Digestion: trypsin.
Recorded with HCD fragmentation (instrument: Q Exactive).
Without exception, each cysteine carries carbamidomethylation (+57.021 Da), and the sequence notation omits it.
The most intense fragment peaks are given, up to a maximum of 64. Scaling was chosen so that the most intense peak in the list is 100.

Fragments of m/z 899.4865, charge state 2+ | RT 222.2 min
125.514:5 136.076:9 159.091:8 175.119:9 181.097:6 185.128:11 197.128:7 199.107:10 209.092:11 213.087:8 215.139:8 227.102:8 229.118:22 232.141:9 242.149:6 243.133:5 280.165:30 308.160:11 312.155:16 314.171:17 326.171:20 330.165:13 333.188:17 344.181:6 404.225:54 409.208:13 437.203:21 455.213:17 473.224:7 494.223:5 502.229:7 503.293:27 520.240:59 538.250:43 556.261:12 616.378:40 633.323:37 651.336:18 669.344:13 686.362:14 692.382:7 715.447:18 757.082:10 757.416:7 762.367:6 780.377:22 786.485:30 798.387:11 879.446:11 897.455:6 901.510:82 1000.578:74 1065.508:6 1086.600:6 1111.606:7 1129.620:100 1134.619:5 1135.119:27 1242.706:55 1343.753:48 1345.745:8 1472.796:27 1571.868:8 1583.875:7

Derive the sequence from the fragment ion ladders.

The precursor has m/z 899.4865 and charge 2+, which gives a neutral mass of 1796.958 Da.

y series from the C-terminal end, starting value H2O + H+ (19.018):
y1 175.119: +156.101 = R
y2 232.141: +57.022 = G
y3 333.188: +101.047 = T
y4 404.225: +71.037 = A
y5 503.293: +99.068 = V
y6 616.378: +113.085 = L/I
y7 715.447: +99.069 = V
y8 786.485: +71.038 = A
y9 901.510: +115.025 = D
y10 1000.578: +99.068 = V
y11 1129.620: +129.042 = E
y12 1242.706: +113.086 = L/I
y13 1343.753: +101.047 = T
y14 1472.796: +129.043 = E
y15 1571.868: +99.072 = V
Delta mass, final y ion to intact peptide (MH+): 226.10 = a gap (could be E + P, in either order)

b series from the N-terminal end, starting value H+ (1.007):
b2 227.102: +226.095 = a gap (could be E + P, in either order)
b3 326.171: +99.069 = V
b4 455.213: +129.042 = E
b5 556.261: +101.048 = T
b6 669.344: +113.083 = L/I
b7 798.387: +129.043 = E
b8 897.455: +99.068 = V

So far the sequence reads <gap 226.095>VETLEVDAVLVATGR, with masses in place of the unread parts. I and L are not distinguished.

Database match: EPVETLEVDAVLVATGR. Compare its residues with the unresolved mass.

EP accounts for the 226.095 gap (calc. 226.095).
Calculated mass 1796.952 Da; observed 1796.958 Da.

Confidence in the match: very strong
Assigned peaks: 175.119 (y1+); 197.128 (int(PV)); 199.107 (a2+); 209.092 (b2-H2O+); 215.139 (int(TL)); 227.102 (b2+); 229.118 (int(VE)); 232.141 (y2+); 243.133 (int(LE)); 308.160 (b3-H2O+); 312.155 (int(VET-H2O)); 326.171 (b3+); 330.165 (int(VET)); 333.188 (y3+); 344.181 (int(ETL)); 404.225 (y4+); 437.203 (b4-H2O+); 455.213 (b4+); 473.224 (int(ETLE)); 503.293 (y5+); 538.250 (b5-H2O+); 556.261 (b5+); 616.378 (y6+); 651.336 (b6-H2O+); 669.344 (b6+); 715.447 (y7+); 780.377 (b7-H2O+); 786.485 (y8+); 798.387 (b7+); 879.446 (b8-H2O+); 897.455 (b8+); 901.510 (y9+); 1000.578 (y10+); 1065.508 (b10-H2O+); 1111.606 (y11-H2O+); 1129.620 (y11+); 1242.706 (y12+); 1343.753 (y13+); 1472.796 (y14+); 1571.868 (y15+)